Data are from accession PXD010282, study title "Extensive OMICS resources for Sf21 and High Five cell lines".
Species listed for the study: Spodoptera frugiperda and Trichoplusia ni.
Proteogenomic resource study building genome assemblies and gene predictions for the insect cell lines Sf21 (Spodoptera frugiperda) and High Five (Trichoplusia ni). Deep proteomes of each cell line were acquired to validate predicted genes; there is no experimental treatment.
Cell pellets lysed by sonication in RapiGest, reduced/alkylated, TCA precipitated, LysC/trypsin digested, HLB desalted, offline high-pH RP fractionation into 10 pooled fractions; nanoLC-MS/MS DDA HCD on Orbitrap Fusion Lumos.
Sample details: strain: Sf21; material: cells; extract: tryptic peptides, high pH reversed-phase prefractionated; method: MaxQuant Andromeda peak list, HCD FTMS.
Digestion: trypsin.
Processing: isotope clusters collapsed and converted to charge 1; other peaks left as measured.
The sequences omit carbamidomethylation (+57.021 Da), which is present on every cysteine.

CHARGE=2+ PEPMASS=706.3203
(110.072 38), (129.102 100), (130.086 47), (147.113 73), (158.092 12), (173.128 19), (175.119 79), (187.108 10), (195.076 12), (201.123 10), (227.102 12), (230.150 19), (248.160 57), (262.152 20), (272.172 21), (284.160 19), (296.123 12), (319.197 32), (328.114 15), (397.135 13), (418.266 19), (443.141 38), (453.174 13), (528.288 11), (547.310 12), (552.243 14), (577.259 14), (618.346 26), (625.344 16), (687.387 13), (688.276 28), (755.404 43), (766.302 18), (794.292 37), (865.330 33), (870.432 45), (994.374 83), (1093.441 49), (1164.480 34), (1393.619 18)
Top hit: [Gln->pyro-Glu]-QTDDVDHAEVATK - very strong, 99%
Modifications: cyclisation to pyroglutamate on the N-terminus
Chemical formula: C58H90N16O25
Calculated mass: 1410.6263 Da
Mass error: -0.2 ppm
Bond coverage: 10 of 12
Stretches of unproven order: Q1-D3
Peak identities: y1 at 147.113; y2 at 248.160; y3 at 319.197; y4 at 418.266; y5 at 547.310; y6 at 618.346; y7 at 755.404; y8 at 870.432; b3 at 328.114; b4 at 443.141; b7 at 794.292; b8 at 865.330; b9 at 994.374; b10 at 1093.441; b11 at 1164.480; y1-18 at 129.102; y1-17 at 130.086; y2-18 at 230.150; b2-18 at 195.076; a7 at 766.302; int DHAE at 453.174; immonium H at 110.072